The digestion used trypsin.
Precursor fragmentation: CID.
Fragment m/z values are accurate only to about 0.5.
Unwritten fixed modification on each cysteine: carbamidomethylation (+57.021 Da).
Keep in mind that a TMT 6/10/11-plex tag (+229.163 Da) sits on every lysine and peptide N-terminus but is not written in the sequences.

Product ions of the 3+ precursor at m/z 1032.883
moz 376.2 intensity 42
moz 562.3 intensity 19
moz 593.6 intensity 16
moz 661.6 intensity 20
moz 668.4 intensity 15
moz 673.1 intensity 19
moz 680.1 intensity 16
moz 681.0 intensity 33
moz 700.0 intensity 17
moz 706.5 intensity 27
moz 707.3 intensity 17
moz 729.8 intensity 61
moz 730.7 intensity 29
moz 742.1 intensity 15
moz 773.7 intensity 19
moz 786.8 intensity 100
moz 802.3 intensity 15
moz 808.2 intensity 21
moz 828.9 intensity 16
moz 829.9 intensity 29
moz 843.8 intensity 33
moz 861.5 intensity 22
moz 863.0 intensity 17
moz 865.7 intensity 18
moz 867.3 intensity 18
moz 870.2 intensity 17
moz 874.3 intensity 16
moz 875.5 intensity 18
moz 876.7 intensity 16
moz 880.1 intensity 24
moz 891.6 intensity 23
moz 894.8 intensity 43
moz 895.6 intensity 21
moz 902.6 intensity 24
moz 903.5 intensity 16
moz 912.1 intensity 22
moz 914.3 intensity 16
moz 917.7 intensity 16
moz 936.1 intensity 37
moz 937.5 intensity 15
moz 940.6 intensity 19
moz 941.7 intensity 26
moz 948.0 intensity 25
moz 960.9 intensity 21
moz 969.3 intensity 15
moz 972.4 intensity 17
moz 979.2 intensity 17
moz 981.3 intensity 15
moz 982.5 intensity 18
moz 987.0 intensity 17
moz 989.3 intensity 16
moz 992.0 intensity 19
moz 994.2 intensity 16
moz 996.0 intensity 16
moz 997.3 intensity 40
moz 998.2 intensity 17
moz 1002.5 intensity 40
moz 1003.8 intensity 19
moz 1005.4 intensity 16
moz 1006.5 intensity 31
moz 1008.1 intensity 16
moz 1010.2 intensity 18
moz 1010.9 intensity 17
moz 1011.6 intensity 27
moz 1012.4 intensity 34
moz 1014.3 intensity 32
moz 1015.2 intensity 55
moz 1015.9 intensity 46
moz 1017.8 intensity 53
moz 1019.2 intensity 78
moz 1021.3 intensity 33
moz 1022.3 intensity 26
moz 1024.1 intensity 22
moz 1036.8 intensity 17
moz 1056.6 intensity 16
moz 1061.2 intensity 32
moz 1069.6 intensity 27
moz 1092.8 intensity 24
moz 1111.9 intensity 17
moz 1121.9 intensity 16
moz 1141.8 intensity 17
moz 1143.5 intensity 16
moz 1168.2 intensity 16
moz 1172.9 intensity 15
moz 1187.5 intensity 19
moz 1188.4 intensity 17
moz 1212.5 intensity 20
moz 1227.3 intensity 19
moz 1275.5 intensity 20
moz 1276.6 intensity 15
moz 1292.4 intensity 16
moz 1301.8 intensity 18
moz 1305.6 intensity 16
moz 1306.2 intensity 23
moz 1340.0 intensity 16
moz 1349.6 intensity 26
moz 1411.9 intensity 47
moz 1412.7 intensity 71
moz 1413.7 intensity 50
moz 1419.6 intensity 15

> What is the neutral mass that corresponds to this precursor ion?
3095.627 Da [(m/z − 1.00728) × 3].

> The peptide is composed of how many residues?
It has 25 residues.

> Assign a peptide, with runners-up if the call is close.
LAVEGMLEDLINSHADVNAVDDLGK (highly likely)

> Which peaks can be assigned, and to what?
1019.2 (b(17)++), 376.2 (y(1)+), 912.1 (b(15)++), 808.2 (b(13)++), 1187.5 (b(9)+), 875.5 (y(6)+), 1111.9 (b(19)++), 1188.4 (b(9)+ 13C), 742.1 (y(12)++)

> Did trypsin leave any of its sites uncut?
None present.